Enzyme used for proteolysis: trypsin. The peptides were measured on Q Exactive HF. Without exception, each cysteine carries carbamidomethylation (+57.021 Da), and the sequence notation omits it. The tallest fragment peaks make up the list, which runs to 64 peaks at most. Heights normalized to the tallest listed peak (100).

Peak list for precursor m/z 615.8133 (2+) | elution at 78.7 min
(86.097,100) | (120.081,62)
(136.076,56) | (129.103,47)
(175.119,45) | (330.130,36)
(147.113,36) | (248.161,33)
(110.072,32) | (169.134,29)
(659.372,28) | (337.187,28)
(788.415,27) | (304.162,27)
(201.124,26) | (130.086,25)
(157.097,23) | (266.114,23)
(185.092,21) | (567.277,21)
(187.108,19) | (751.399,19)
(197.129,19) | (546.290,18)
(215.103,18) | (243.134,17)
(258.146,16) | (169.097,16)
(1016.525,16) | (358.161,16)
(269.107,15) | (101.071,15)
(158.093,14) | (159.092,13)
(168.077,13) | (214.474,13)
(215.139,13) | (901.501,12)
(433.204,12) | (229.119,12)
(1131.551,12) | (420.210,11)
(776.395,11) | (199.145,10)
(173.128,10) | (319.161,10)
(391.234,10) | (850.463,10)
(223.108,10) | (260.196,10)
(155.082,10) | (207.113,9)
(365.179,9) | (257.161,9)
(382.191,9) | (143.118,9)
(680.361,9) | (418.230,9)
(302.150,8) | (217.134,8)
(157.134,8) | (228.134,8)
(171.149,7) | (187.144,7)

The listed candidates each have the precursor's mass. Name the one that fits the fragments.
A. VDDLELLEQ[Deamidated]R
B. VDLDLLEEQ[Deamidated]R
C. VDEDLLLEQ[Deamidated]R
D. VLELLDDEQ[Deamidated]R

The peptide is VDDLELLEQ[Deamidated]R (A).

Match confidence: 99%
What each peak is: y1 at 175.119, y2 at 304.162, y3 at 433.204, y4 at 546.290, y5 at 659.372, y6 at 788.415, y7 at 901.501, y8 at 1016.525, y9 at 1131.551, b2 at 215.103, b3 at 330.130, y1-NH3 at 158.093, a2 at 187.108, internal-DLE at 358.161, imm. L/I at 86.097